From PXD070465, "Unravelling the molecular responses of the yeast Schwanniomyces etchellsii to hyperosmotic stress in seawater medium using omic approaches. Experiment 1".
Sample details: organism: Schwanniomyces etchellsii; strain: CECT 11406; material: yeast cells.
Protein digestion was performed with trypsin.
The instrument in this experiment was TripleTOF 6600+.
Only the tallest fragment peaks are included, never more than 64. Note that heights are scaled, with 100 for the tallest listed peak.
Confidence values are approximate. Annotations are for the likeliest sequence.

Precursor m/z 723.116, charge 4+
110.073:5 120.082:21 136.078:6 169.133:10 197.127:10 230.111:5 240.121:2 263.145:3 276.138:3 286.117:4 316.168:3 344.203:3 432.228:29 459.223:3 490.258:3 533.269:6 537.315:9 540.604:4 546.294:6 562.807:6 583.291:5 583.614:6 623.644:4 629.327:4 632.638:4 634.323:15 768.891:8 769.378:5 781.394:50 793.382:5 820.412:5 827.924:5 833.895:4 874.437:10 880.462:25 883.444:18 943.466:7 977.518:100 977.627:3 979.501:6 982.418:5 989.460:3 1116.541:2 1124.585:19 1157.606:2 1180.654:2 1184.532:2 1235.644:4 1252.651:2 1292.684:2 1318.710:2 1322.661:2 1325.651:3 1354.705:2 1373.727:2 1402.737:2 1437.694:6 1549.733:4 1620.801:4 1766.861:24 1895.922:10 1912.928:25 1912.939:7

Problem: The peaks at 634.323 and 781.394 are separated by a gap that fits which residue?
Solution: Taking the difference yields 147.071, in agreement with phenylalanine (F), residue mass 147.068.

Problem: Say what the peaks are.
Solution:
432.23 → y_4
533.27 → y_5 +T
634.32 → y_6 +T
781.39 → y_7 +F
880.46 → y_8 +V
977.52 → y_9 +P
1124.59 → y_10 +F
1252.65 → y_11 +Q
982.42 → b_8
1322.66 → b_11 +KLV
1437.69 → b_12 +D
768.89 → b_13^2+ +V
883.44 → b_15^2+ +TQ
1912.93 → b_16 +F
1620.80 → b_14-NH3
874.44 → b_15-H2O^2+
1895.92 → b_16-NH3
169.13 → int. PV-CO
197.13 → int. PV
276.14 → int. QF
546.29 → int. PVFTT
110.07 → H immonium
120.08 → F immonium

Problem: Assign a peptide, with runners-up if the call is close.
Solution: HNC(cam)RGEVEKLVDVTQFPVFTTPMGK
Reliability: 0.99

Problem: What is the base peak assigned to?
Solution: That peak, m/z 977.518, is y_9: the last 9 residues (PVFTTPMGK), charge 1+.

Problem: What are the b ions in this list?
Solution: b8, b11, b12, b13, b15 and b16.

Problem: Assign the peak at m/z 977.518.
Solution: m/z 977.518, ion y_9, the last 9 residues (PVFTTPMGK), charge 1+.

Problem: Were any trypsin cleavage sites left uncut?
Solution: Yes, 2: after R4 and K9.